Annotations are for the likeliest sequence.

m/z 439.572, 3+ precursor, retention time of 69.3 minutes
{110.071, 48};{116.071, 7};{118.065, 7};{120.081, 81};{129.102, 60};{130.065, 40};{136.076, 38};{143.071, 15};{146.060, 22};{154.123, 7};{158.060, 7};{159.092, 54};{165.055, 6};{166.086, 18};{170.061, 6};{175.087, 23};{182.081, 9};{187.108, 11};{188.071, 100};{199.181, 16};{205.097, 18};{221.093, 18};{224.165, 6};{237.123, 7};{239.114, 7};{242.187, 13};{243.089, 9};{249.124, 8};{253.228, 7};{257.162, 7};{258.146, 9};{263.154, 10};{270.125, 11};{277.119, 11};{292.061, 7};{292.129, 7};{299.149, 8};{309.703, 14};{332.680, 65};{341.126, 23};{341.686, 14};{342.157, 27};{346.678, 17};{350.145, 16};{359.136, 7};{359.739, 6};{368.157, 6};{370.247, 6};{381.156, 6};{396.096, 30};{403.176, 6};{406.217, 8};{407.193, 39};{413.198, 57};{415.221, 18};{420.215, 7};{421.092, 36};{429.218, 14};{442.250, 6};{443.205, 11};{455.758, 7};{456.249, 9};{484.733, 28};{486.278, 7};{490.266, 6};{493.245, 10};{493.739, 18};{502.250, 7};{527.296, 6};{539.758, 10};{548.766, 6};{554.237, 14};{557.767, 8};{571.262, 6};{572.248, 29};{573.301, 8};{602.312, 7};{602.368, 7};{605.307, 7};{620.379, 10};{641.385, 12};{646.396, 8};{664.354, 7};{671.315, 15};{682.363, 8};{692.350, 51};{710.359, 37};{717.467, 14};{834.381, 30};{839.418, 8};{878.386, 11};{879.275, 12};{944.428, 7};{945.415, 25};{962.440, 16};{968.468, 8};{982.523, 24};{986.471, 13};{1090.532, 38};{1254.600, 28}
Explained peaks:
205.097 y1+
342.157 y2+
443.205 y3+
572.248 y4+
671.315 y5+
834.381 y6+
962.440 y7+
1090.532 y8+
602.312 y9++
646.396 b5+
554.237 y4-H2O+
944.428 y7-H2O+
945.415 y7-NH3+
199.181 a2+
350.145 internal-ETH-H2O
368.157 internal-ETH
370.247 internal-LKQ
110.071 immonium H
136.076 immonium Y
159.092 immonium W
Peptide: ILKQYVETHW
ID confidence: firm
Modifications: none
Bonds covered: 9 of 9
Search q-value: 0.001
Taxon: Homo sapiens
Measured neutral mass: 1315.694 Da
Stretches of unproven order: none

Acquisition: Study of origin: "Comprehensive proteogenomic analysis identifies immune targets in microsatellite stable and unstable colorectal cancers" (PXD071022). Organism: Homo sapiens. Sample details: material: primary tumor tissue (colon); clinical group: colorectal adenocarcinoma; extract: HLA class I peptides (W6/32 immunoprecipitation). Data were acquired on peptides that had not been treated with a protease. The instrument in this experiment was Orbitrap Ascend.